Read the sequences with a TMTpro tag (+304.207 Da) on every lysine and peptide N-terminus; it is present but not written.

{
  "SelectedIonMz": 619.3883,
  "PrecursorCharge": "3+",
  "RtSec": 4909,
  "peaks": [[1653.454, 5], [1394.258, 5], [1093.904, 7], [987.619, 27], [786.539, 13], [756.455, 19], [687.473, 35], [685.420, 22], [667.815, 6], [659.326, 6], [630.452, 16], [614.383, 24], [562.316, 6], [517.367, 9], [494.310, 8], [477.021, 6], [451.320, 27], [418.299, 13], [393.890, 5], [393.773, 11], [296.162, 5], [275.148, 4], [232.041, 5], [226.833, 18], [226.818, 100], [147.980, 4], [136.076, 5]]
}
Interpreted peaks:
imm(Y) 136.076
b1 418.299
y1 451.320
b2 517.367
y2 614.383
b3 630.452
y3 685.420
b4 687.473
y4 756.455
b5 786.539
b8 987.619
Candidate: IVLGVSGGIAAYK (confidence 0.99)
PTMs: only the fixed ones
Chemical formula: C74[13C]14H148N16[15N]4O22
Calculated monoisotopic mass: 1855.1428 Da
Precursor error: +0.1 ppm

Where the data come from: Digestion enzyme: trypsin. Measurements were performed with Orbitrap Fusion Lumos as the instrument.